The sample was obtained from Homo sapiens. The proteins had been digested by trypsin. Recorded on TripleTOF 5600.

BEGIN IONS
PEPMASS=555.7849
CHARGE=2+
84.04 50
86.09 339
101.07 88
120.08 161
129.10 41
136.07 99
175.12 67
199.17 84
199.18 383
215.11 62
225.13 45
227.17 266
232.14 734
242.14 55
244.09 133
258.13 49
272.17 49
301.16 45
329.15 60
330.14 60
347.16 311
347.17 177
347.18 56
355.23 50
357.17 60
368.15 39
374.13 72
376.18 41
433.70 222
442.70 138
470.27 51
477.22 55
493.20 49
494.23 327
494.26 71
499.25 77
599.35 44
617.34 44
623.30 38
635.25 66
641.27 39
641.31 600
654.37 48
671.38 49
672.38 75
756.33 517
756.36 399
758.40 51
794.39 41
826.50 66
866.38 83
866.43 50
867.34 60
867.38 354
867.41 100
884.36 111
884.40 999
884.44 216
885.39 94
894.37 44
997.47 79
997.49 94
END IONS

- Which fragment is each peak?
  175.12 y1, 641.27 y5, 884.40 y7, 442.70 y7^2, 997.47 y8, 227.17 b2, 376.18 y6-18^2, 866.38 y7-18, 867.38 y7-17, 433.70 y7-18^2, 672.38 b6-18, 199.18 a2, 136.07 imm Y

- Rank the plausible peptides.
  ILDKYGDMR
Chance of being right: 0.90
Not ruled out: n/a

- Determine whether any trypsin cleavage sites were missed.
  1, C-terminal to K4.

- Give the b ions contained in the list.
  b2.

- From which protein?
  Dedicator of cytokinesis protein 3 (DOCK3, Q8IZD9), residues 1062 to 1070.

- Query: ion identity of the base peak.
  m/z 884.40 is due to y7, that is, the last 7 residues (DKYGDMR), charge 1+.